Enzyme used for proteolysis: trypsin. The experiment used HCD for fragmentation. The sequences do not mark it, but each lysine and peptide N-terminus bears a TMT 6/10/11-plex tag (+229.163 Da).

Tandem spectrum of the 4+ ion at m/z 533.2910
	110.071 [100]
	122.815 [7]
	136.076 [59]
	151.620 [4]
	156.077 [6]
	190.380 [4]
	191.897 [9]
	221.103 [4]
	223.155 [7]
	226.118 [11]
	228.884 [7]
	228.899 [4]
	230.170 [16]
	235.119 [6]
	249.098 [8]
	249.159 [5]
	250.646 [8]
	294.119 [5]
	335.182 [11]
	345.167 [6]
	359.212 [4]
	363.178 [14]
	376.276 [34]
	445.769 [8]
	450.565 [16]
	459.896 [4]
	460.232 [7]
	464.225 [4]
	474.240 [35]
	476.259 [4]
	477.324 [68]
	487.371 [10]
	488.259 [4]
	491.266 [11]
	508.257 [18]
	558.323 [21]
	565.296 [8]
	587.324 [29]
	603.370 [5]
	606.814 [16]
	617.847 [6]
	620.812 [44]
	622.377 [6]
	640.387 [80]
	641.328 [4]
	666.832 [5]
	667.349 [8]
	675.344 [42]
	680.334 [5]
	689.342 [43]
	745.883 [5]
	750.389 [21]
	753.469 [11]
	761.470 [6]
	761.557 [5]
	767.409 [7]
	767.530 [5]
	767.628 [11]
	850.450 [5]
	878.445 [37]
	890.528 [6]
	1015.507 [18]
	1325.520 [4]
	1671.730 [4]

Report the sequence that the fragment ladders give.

A precursor at m/z 533.2910 with charge 4+ means a neutral mass of 2129.135 Da.

Reading from the C-terminal end, the y series starts at water plus a proton (19.018):
y1 376.276: +357.258 = K(+229.16)
y2 477.324: +101.048 = T
y3 640.387: +163.063 = Y
y4 753.469: +113.082 = L/I
y5 890.528: +137.059 = H
From the end of the y ladder to the whole peptide (MH+): 1239.61 = residues not identified by this step

In the b series, reading runs from the N-terminus and begins at a proton (1.007):
b1 359.212: +358.205 = E with the terminal +229.16
b2 474.240: +115.028 = D
b3 587.324: +113.084 = L/I
b4 750.389: +163.065 = Y
b5 878.445: +128.056 = Q
b6 1015.507: +137.062 = H

Given the precursor mass, the b ion at 1015.507 and the y ion at 890.528 break bonds that are 225.11 apart: possibly P + Q

The steps fix EDLYQH<225.11>HLYTK, where a mass stands for residues that they leave open. Any L could be I.

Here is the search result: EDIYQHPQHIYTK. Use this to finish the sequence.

- PQ: calculated 225.111, observed 225.11
Its calculated mass is 2129.131 Da, and the precursor gives 2129.135.

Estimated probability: 0.99
Annotated peaks: H immonium (110.071); Y immonium (136.076); int PQ (226.118); whole tag (230.170); int HP (235.119); b1 (359.212); int QHP (363.178); y1 (376.276); y5++ (445.769); b9+++ (459.896); b2 (474.240); int PQHI (476.259); y2 (477.324); b6++ (508.257); y7++ (558.323); b3 (587.324); y8-H2O++ (617.847); b8++ (620.812); y3-H2O (622.377); y3 (640.387); b9-H2O++ (680.334); b9++ (689.342); b10++ (745.883); b4 (750.389); y4 (753.469); a5 (850.450); b5 (878.445); y5 (890.528); b6 (1015.507)